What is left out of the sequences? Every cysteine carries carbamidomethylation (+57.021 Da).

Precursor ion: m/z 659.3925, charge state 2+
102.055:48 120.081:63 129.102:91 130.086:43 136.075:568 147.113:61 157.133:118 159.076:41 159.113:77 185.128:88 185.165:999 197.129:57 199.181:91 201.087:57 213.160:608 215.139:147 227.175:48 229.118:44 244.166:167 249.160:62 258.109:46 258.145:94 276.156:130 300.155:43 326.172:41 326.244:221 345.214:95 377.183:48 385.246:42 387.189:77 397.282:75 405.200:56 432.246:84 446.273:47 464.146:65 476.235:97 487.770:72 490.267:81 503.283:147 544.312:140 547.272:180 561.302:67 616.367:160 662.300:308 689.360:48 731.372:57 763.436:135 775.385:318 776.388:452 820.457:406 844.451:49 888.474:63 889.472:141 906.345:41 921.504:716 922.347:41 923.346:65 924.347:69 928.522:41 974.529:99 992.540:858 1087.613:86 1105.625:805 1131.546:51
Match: VIIATGFIASTPK
Certainty: high
PTMs: none | Formula: C62H104N14O17 | Monoisotopic mass: 1316.7704 Da | Precursor error: +0.0 ppm | Explained intensity: 63% | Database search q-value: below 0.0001 | Precursor neutral mass: 1316.770 Da | Order not shown by the fragments: V1-I2
Fragment assignments: y1 147.113 | y2 244.166 | y3 345.214 | y4 432.246 | y5 503.283 | y6 616.367 | y7 763.436 | y8 820.457 | y9 921.504 | y10 992.540 | y11 1105.625 | b2 213.160 | b3 326.244 | b4 397.282 | y1-18 129.102 | y1-17 130.086 | y10-18 974.529 | y10-18^2 487.770 | y11-18 1087.613 | y11-18^2 544.312 | a2 185.165 | internal IA-28 157.133 | internal TG 159.076 | internal IA 185.128 | internal II-28 199.181 | internal II 227.175 | internal ATGF 377.183 | imm. F 120.081
Probably mixed in: EITCSDSEYILDAAEEK (3+), giving y2 276.156 | y3 405.200 | y4 476.235 | y5 547.272 | y6 662.300 | y7 775.385 | y8 888.474 | b8 922.347

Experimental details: Organism(s): Lathyrus oleraceus. Recorded for this sample: material: chloroplast membrane fraction; extract: sucrose gradient membrane fraction, in-gel tryptic digest. Digestion enzyme: trypsin. Acquisition instrument: Orbitrap Eclipse.